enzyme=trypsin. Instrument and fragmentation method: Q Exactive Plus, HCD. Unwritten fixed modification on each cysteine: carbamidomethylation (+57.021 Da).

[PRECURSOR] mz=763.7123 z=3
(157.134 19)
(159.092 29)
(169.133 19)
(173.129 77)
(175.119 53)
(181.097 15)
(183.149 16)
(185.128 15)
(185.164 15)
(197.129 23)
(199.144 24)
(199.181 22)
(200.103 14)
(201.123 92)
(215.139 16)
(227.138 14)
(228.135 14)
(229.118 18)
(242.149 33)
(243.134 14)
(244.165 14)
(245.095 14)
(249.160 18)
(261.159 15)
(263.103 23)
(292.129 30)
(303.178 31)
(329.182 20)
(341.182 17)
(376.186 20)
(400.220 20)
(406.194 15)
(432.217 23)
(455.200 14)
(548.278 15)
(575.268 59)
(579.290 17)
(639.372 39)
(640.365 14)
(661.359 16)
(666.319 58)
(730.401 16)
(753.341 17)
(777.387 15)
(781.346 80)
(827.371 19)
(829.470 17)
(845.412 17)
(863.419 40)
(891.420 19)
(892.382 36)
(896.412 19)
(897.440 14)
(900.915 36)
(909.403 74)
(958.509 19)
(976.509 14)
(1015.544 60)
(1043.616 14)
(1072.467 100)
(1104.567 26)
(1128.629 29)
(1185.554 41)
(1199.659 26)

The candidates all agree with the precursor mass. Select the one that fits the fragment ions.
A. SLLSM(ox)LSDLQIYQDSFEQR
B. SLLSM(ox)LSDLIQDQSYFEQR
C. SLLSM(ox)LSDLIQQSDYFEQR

Answer: A

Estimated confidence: 0.99
Marked peaks:
173.13  a2
175.12  y1
201.12  b2
229.12  internal-DL
242.15  internal-LQ
292.13  internal-YQ
303.18  y2
432.22  y3
455.20  y7(2+)
548.28  b5
579.29  y4
661.36  b6
666.32  y5
781.35  y6
845.41  b8-H2O
863.42  b8
892.38  y7-NH3
909.40  y7
976.51  b9
1072.47  y8
1104.57  b10
1185.55  y9